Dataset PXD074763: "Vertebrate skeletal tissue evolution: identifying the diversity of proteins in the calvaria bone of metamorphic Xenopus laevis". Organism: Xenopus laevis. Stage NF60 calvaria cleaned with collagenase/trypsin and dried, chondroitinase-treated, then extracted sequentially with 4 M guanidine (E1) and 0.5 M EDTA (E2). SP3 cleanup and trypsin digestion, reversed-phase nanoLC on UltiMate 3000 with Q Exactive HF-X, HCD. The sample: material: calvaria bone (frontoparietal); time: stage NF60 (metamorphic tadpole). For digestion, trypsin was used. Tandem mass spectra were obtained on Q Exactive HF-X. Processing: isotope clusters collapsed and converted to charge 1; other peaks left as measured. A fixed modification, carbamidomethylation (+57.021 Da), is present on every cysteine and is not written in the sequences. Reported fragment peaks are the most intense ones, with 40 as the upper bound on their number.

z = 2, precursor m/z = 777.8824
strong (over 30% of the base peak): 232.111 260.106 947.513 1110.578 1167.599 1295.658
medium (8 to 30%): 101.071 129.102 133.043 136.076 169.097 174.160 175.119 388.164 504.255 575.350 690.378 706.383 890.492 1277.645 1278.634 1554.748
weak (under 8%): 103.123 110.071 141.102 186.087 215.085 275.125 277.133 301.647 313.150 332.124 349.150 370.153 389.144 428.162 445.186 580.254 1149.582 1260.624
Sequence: CVQGYGISDSSLLR
Confidence: 0.99
Could also be: -
Modifications: only the fixed ones
Formula: C65H107N19O23S
Bonds covered: 8 of 13
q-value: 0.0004
Protein match: Sushi domain-containing protein (XELAEV_18040625mg, A0A974C9T9)
Order not shown by the fragments: C1-V2, I7-S8, S10-L13
Peak labels:
* 232.11 = a2
* 1167.60 = y11
* 947.51 = y9
* 1295.66 = y12
* 260.11 = b2
* 1110.58 = y10
* 575.35 = y5
* 1278.63 = y12-17
* 1277.65 = y12-18
* 1554.75 = precursor
* 133.04 = a1
* 388.16 = b3
* 175.12 = y1
* 890.49 = y8
* 101.07 = imm(Q)
* 136.08 = imm(Y)
* 690.38 = y6
* 349.15 = internal-QGY
* 445.19 = b4
* 186.09 = internal-QG
* 428.16 = b4-17
* 1149.58 = y11-18
* 370.15 = b3-18